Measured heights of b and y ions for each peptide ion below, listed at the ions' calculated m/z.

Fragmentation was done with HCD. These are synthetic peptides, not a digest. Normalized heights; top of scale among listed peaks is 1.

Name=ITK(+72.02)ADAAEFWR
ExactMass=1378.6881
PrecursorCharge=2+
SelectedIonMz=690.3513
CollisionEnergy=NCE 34
mass/charge,height,assignment
175.119,0.21,y1
215.139,0.07,b2
361.198,0.07,y2
415.255,0.03,b3
486.292,0.02,b4
508.267,0.14,y3
583.285,0.02,y9++
601.319,0.01,b5
633.809,0.02,y10++
637.309,0.10,y4
708.346,0.20,y5
779.383,0.45,y6
894.410,0.60,y7
965.448,1.00,y8
1165.564,0.40,y9
1266.611,0.10,y10

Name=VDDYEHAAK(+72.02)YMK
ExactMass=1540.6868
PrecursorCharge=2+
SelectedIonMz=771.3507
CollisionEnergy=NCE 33
mass/charge,height,assignment
147.113,1.00,y1
215.103,0.25,b2
278.153,0.32,y2
330.130,0.58,b3
441.217,0.57,y3
460.737,0.52,y7++
551.246,0.14,b9++
606.790,0.27,y9++
641.333,0.24,y4
664.303,0.36,y10++
712.370,0.43,y5
721.816,0.30,y11++
759.294,0.20,b6
783.407,0.57,y6
830.332,0.33,b7
901.369,0.35,b8
920.466,0.80,y7
1049.508,0.40,y8
1101.485,0.61,b9
1264.548,0.36,b10
1327.599,0.12,y10

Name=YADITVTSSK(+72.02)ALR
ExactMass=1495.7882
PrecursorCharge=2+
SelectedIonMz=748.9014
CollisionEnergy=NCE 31
mass/charge,height,assignment
175.119,0.78,y1
235.108,0.35,b2
288.203,0.10,y2
350.135,1.00,b3
359.240,0.06,y3
417.738,0.03,y7++
463.219,0.04,b4
467.272,0.01,y8++
559.356,0.07,y4
564.266,0.09,b5
646.388,0.10,y5
663.335,0.04,b6
733.420,0.28,y6
834.468,0.78,y7
933.536,0.59,y8
1034.584,0.79,y9
1138.563,0.01,b10
1147.668,0.09,y10
1209.600,0.01,b11
1262.695,0.14,y11
1333.732,0.03,y12

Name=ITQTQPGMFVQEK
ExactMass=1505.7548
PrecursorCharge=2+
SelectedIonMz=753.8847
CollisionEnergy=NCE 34
mass/charge,height,assignment
147.113,0.23,y1
215.139,0.22,b2
276.155,0.05,y2
343.198,0.05,b3
404.214,0.13,y3
444.245,0.09,b4
468.236,0.05,y8++
503.282,0.11,y4
532.266,0.10,y9++
650.351,0.14,y5
838.413,0.09,y7
935.466,1.00,y8
1164.572,0.16,y10

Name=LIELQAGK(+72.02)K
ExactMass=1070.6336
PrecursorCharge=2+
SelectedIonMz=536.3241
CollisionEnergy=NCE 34
mass/charge,height,assignment
147.113,0.07,y1
227.175,0.35,b2
302.177,0.01,y5++
347.229,0.11,y2
356.218,0.14,b3
358.719,0.01,y6++
404.250,0.22,y3
469.302,0.01,b4
475.287,0.35,y4
479.782,0.01,y8++
603.346,0.19,y5
716.430,0.34,y6
845.473,1.00,y7
958.557,0.13,y8

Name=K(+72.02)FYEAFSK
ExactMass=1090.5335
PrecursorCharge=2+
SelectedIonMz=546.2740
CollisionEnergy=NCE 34
mass/charge,height,assignment
147.113,0.28,y1
234.145,0.48,y2
348.192,0.26,b2
381.213,0.37,y3
452.250,0.44,y4
511.255,0.12,b3
581.293,0.26,y5
640.298,0.02,b4
711.335,0.04,b5
744.356,1.00,y6
891.425,0.49,y7

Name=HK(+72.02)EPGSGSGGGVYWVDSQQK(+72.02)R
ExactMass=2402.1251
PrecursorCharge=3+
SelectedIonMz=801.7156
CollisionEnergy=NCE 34
mass/charge,height,assignment
175.119,0.27,y1
338.182,0.19,b2
375.235,0.14,y2
426.696,0.02,b8++
467.225,0.20,b3
483.717,0.07,b10++
503.294,0.15,y3
512.228,0.11,b11++
561.762,0.06,b12++
564.278,0.02,b4
621.299,0.06,b5
631.352,0.10,y4
643.294,0.03,b13++
708.331,0.05,b6
718.384,0.55,y5
736.334,0.04,b14++
765.353,0.04,b7
785.868,0.02,b15++
833.411,1.00,y6
852.385,0.05,b8
909.406,0.03,b9
932.480,0.73,y7
966.428,0.04,b10
1023.449,0.55,b11
1118.559,0.59,y8
1122.517,0.48,b12
1281.622,0.44,y9
1285.581,0.43,b13
1471.660,0.05,b14